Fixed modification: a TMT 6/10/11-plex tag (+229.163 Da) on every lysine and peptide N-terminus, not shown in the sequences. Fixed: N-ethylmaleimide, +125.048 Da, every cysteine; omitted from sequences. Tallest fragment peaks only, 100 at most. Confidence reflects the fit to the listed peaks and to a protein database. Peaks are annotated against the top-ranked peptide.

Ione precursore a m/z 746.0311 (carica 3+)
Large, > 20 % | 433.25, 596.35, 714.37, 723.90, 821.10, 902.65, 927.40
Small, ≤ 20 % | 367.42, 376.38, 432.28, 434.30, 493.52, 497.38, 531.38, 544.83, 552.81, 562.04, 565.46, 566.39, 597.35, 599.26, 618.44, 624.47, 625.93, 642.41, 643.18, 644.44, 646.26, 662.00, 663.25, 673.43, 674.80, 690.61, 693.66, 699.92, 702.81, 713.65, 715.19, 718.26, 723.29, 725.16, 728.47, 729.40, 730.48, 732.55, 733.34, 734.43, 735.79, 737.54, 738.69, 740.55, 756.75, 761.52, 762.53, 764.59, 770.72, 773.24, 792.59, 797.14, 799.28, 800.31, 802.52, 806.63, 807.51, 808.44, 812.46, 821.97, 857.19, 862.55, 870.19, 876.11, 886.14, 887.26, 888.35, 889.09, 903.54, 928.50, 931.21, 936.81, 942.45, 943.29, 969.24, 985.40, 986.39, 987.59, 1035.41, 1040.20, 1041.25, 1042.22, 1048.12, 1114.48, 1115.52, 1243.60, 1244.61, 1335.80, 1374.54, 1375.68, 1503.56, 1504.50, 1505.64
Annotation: y4 2+ at 367.42 | y1 at 376.38 | y2 at 433.25 | y2 isotope at 434.30 | y7 2+ at 562.04 | y3 at 596.35 | y3 isotope at 597.35 | y10-H2O 2+ at 723.29 | y4 at 733.34 | b4 at 773.24 | b11 2+ at 821.10 | y5 at 862.55 | b12 2+ at 902.65 | b6 at 985.40 | b6 isotope at 986.39 | b7 at 1114.48 | b7 isotope at 1115.52 | b8 at 1243.60 | b8 isotope at 1244.61 | b9 at 1374.54 | b10 at 1503.56 | b10 isotope at 1504.50
Sequence: ACDELVEEMEHYGK
ID confidence: firm
Mods: only the fixed ones | Monoisotopic mass: 2235.0594 Da | Backbone bonds with an ion: 9 of 13 | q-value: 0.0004 | From protein: Procollagen-lysine,2-oxoglutarate 5-dioxygenase 2 (Plod2, Q9R0B9) | Organism: Mus musculus

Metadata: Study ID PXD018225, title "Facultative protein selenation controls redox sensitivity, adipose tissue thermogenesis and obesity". This sample is of Mus musculus origin. Proteins were digested with trypsin. Instrument and fragmentation method: LTQ Orbitrap Velos, CID. Fragment masses are of low resolution, good to about 0.5 m/z.